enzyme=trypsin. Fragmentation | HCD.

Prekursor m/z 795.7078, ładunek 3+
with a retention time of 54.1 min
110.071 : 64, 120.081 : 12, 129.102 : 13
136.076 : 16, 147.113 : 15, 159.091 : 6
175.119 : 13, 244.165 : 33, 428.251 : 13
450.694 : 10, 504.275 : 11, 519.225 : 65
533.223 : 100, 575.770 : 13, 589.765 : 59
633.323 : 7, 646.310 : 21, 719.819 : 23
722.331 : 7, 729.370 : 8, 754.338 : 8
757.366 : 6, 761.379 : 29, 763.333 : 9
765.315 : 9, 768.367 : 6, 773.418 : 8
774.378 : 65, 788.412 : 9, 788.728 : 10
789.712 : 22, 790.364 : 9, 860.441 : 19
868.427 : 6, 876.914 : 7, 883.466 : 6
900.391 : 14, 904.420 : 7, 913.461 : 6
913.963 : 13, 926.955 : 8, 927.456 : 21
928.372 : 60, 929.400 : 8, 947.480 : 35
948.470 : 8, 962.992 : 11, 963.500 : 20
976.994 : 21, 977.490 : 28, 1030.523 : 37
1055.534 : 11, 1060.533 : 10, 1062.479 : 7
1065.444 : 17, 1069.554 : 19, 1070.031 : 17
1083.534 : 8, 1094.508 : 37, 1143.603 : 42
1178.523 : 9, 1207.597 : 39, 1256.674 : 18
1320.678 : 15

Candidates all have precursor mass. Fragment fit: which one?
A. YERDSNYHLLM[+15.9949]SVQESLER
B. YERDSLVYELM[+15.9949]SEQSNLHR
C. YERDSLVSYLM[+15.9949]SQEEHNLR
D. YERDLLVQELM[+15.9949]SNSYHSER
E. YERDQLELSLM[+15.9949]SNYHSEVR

A fits best.

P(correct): 99%
Peak annotations:
175.119  y1+
504.275  y4+
633.323  y5+
761.379  y6+
860.441  y7+
947.480  y8+
1094.508  y9+
1207.597  y10+
1320.678  y11+
729.370  y12++
765.315  b6+
928.372  b7+
1065.444  b8+
533.223  b8++
1178.523  b9+
589.765  b9++
646.310  b10++
719.819  b11++
763.333  b12++
876.914  b14++
1143.603  y10-CH4SO+
754.338  b12-H2O++
774.378  parent-CH4SO+++
789.712  parent-H2O+++
110.071  H immonium
136.076  Y immonium